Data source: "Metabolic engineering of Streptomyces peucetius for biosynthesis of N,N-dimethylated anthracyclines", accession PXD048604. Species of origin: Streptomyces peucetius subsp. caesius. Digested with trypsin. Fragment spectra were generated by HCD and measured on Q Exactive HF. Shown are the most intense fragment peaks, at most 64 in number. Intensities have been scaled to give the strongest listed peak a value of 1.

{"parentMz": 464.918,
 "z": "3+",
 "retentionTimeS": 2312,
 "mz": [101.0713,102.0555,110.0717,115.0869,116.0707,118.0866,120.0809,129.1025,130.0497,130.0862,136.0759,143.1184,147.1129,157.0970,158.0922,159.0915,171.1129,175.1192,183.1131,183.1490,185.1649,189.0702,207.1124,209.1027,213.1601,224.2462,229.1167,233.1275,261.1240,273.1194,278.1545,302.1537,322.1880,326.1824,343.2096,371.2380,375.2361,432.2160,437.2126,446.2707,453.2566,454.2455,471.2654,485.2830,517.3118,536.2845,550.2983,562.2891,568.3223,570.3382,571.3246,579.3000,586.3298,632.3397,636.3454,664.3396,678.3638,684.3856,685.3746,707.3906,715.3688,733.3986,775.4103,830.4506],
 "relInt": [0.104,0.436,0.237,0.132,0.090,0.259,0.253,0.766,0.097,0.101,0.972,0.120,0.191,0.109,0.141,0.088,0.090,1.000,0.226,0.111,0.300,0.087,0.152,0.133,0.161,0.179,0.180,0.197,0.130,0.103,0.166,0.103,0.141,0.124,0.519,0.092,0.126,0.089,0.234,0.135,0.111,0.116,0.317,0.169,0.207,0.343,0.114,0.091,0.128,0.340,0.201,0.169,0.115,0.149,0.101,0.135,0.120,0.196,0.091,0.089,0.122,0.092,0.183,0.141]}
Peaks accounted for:
102.06 → imm E
129.10 → y(1)-H2O+
130.09 → y(1)-NH3+
147.11 → y(1)+
261.12 → y(2)-NH3+
278.15 → y(2)+
371.24 → b(3)+
485.28 → b(4)+
562.29 → y(10)++
568.32 → b(5)-H2O+
579.30 → y(5)+
586.33 → b(5)+
678.36 → y(6)+
715.37 → b(6)+
ID: RLTNTEVGMLMK, probable
PTMs: none
Molecular formula: C58H105N17O18S2
Matched intensity: 22%
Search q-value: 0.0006
Species: Streptomyces peucetius
Neutral mass: 1391.732 Da